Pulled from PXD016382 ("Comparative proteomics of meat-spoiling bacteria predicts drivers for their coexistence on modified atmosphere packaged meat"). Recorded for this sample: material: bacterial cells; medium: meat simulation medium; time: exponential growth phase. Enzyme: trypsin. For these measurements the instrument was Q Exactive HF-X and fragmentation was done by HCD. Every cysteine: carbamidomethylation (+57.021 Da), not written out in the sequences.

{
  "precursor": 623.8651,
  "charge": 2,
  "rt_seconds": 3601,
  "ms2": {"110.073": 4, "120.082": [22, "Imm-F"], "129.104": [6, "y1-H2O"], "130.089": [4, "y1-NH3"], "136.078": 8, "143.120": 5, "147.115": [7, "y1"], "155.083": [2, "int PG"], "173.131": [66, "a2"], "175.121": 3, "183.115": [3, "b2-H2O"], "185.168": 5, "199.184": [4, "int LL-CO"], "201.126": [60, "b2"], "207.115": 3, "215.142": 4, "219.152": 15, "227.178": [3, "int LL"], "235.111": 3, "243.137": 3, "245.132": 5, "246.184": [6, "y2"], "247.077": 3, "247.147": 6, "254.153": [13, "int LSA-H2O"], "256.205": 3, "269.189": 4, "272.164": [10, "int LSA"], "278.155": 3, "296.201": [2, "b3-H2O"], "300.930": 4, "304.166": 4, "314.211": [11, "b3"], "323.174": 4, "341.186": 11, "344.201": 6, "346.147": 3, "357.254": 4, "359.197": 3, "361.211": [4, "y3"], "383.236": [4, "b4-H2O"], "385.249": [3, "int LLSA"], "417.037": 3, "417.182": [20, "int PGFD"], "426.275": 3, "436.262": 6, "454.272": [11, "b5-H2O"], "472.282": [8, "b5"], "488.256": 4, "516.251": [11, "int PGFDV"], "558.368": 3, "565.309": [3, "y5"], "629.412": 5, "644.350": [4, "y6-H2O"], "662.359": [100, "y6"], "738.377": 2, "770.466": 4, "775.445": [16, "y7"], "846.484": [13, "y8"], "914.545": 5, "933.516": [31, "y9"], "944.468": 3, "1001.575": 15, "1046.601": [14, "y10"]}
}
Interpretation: SLLSAIPGFDVK, secure, 99%
Formula: C58H95N13O17
Calculated monoisotopic mass: 1245.6969 Da
Matched intensity: 74%
Bond coverage: 9 of 11
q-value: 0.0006
Source protein: Aminotransferase (RAK27_17660, A0AAW9K716)
Protein positions: 307-318
Order not shown by the fragments: S1-L2, G8-F9